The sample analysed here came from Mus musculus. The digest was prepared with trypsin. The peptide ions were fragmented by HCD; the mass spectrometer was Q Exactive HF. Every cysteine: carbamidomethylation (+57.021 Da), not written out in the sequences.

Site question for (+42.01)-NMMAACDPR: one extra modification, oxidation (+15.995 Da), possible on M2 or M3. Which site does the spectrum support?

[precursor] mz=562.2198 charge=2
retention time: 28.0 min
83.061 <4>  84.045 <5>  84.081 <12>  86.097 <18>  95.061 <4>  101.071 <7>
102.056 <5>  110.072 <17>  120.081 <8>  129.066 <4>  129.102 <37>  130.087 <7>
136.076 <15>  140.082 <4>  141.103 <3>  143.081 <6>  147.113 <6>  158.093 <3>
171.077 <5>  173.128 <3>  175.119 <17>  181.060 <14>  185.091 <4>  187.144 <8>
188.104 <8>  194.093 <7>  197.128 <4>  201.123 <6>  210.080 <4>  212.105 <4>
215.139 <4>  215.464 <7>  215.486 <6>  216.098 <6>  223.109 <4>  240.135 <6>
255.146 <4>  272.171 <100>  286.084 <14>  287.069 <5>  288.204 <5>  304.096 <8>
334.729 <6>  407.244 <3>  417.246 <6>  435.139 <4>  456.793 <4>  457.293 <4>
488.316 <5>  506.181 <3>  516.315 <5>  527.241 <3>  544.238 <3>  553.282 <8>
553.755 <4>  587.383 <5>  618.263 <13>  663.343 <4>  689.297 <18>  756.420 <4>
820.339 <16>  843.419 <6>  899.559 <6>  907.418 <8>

The signal assigned to b2 at 304.096 and y7 at 820.339 is compatible with M2 and not with M3. The modification resides on M2; written in full, (+42.01)-NM(+15.99)MAACDPR.

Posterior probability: 85%
What each peak is: 272.171 y2 | 689.297 y6 | 175.119 y1 | 820.339 y7 | 286.084 b2-H2O | 618.263 y5 | 304.096 b2 | 287.069 b2-NH3 | 129.066 a1 | 435.139 b3 | 255.146 y2-NH3 | 158.093 y1-NH3 | 506.181 b4